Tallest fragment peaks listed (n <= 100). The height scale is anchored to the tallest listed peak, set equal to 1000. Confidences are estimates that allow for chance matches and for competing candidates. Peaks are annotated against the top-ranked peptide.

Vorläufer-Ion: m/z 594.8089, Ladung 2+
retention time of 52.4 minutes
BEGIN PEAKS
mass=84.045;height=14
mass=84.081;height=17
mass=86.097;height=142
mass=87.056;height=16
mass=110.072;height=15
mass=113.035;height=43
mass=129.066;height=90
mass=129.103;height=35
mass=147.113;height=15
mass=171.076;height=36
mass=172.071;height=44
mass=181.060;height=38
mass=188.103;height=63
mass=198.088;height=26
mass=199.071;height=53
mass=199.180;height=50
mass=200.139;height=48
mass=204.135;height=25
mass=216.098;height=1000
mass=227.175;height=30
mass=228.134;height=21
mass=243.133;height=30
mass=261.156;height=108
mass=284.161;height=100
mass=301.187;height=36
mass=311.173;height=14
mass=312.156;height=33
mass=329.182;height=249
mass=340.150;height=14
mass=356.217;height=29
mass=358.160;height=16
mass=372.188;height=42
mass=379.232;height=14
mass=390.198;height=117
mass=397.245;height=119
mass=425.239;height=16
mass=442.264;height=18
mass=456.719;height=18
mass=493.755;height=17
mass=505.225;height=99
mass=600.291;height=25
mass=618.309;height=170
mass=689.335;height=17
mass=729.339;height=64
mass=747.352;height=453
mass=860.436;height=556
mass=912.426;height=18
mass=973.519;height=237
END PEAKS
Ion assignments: y1 (147.11); y2 (204.14); y3 (261.16); y4 (390.20); y5 (505.23); y6 (618.31); y7 (747.35); y8 (860.44); y9 (973.52); b2 (216.10); b3 (329.18); b4 (442.26); y1-H2O (129.10); y4-H2O (372.19); y7-H2O (729.34); b2-H2O (198.09); b2-NH3 (199.07); b3-H2O (311.17); b3-NH3 (312.16); b4-NH3 (425.24); a2 (188.10); a3 (301.19); int(II-CO) (199.18); int(NI-CO) (200.14); int(II) (227.18); int(NI) (228.13); int(IE) (243.13); int(ELD-H2O) (340.15); int(IIE) (356.22); int(ELD) (358.16); imm(E-H2O) (84.05); imm(K-NH3) (84.08); imm(L/I) (86.10); imm(N) (87.06)
ID: TNIIELDEGGK - confident, 99%
PTMs: none | Chemical formula: C50H85N13O20 | Explained intensity: 87% | Cleavages seen: 9 of 10 | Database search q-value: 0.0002 | From protein: Uptake hydrogenase large subunit (EHO51_17480, A0A3G8MAN2) | Position in protein: 410-420 | Precursor neutral mass: 1187.603 Da

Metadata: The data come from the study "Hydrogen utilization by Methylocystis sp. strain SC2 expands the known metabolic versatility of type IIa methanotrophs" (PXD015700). The sample originates from Methylocystis hydrogenophila. Sample conditions: strain: SC2; material: cells. The proteins were cleaved with trypsin. The instrument in this experiment was Q Exactive.